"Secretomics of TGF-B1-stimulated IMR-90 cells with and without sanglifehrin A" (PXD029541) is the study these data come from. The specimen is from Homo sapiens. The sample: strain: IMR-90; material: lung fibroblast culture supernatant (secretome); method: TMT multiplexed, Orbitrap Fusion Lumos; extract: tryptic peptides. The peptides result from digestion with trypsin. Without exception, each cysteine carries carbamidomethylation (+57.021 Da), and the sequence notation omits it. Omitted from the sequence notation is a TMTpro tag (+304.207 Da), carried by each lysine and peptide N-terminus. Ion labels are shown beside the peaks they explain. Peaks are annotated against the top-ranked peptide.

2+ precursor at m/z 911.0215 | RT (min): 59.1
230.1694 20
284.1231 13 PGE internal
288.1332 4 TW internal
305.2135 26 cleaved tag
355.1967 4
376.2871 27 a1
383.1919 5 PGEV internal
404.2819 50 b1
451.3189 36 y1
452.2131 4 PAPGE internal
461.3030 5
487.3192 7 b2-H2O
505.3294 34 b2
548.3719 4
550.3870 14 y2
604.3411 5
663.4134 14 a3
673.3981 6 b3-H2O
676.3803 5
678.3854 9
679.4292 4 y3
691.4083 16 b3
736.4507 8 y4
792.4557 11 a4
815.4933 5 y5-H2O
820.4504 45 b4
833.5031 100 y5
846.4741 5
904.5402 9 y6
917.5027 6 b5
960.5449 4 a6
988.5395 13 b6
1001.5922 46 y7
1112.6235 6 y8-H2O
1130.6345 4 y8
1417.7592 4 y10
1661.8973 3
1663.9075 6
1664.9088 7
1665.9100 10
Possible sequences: {"VTWEPAPGEVK": 0.99}
Molecular formula: C72[13C]14H135N15[15N]4O23
Theoretical neutral mass: 1820.0329 Da
Mass error: -2.5 ppm
Share of listed intensity explained: 86%
Cleavages seen: 10 of 10
Protein: Collagen alpha-1(XII) chain (COL12A1, Q99715)
Neutral mass: 1820.028 Da
Residues the ladder does not order: none